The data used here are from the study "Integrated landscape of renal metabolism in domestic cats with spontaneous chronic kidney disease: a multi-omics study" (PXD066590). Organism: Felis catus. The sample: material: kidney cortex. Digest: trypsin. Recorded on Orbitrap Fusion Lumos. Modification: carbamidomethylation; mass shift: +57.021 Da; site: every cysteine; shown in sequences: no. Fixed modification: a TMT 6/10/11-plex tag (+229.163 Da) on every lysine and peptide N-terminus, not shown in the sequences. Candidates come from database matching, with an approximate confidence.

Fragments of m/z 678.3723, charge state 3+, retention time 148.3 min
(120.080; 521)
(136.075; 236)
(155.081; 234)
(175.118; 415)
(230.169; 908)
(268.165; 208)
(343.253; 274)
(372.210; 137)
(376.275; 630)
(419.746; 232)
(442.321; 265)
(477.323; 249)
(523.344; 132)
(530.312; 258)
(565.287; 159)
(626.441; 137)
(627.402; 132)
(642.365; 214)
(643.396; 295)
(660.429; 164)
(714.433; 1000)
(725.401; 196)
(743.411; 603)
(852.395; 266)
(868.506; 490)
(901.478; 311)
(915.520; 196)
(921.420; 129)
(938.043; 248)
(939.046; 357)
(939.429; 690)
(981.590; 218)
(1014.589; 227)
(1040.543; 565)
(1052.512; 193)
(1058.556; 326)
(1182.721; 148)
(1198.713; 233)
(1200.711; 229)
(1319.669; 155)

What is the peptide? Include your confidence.
VNSLAPGLISGTEGFWR (prob. 99%)

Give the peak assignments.
b5 (714.433) | cleaved tag (230.169) | y8 (939.429) | imm F (120.080) | b7 (868.506) | y1 (175.118) | b4 (643.396) | y7 (852.395) | b3 (530.312) | b8 (981.590) | internal PGL (268.165) | y9 (1052.512) | y4 (565.287) | y12 (1319.669) | y8-H2O (921.420)

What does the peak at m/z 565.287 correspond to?
The signal at m/z 565.287 corresponds to y4, namely the last 4 residues (GFWR), charge 1+.

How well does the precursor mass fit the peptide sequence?
The theoretical value, m/z 678.3721, yields a relative error of +0.3 ppm.